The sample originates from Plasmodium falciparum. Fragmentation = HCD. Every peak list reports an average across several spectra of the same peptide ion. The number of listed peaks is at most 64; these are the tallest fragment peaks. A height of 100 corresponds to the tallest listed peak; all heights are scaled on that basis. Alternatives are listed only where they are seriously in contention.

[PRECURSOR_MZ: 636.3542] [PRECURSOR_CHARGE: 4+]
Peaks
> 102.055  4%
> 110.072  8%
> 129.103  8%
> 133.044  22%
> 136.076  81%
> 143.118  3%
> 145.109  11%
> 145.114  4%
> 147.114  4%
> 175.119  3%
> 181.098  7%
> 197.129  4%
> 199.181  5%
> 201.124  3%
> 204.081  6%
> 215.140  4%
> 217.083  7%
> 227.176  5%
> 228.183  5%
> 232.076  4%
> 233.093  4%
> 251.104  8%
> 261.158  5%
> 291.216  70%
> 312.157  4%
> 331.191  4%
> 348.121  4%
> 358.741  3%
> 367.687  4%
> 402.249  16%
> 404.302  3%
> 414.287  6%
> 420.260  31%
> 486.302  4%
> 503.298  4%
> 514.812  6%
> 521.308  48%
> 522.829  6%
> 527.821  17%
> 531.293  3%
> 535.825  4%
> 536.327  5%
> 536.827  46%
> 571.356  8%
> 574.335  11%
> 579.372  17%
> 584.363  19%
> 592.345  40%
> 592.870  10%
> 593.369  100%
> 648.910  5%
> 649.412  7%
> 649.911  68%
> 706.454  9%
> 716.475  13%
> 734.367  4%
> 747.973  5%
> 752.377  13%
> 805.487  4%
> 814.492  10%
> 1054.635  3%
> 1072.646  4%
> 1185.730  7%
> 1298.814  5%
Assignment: [iTRAQ4plex]-WLK[iTRAQ4plex]PTGTLLITDYC[Carbamidomethyl]ATEK[iTRAQ4plex]
Reliability: confident
PTMs: an iTRAQ 4-plex tag on the N-terminus, an iTRAQ 4-plex tag on K3, carbamidomethylation on C14 and an iTRAQ 4-plex tag on K18; Molecular formula: C108[13C]9H188N25[15N]3O32S; Bonds covered: 13 of 17; Protein: Phosphoethanolamine N-methyltransferase (PMT, Q8IDQ9); Species: Plasmodium falciparum; Order not shown by the fragments: L2-K3, P4-G6, T11-D12
Identified fragments: E immonium = 102.06, C(cam) immonium = 133.04, Y immonium = 136.08, cleaved tag = 145.11, int(TL-H2O) = 197.13, int(LL-CO) = 199.18, int(C[Carbamidomethyl]A-CO) = 204.08, int(TL) = 215.14, int(TD) = 217.08, int(LL) = 227.18, int(C[Carbamidomethyl]A) = 232.08, y(3)++ = 261.16, y(1) = 291.22, b(1) = 331.19, b(3)++ = 358.74, y(5)-H2O++ = 367.69, y(2)-H2O = 402.25, y(2) = 420.26, b(6)++ = 486.30, y(3)-H2O = 503.30, y(3) = 521.31, b(7)-H2O++ = 527.82, b(7)++ = 536.83, y(4)-H2O = 574.34, b(8)-H2O++ = 584.36, y(4) = 592.35, b(8)++ = 593.37, b(9)++ = 649.91, b(10)++ = 706.45, b(3) = 716.48, y(5)-H2O = 734.37, b(11)-H2O++ = 747.97, y(5) = 752.38, b(12)-H2O++ = 805.49, b(12)++ = 814.49, b(7)-H2O = 1054.64, b(7) = 1072.65, b(8) = 1185.73, b(9) = 1298.81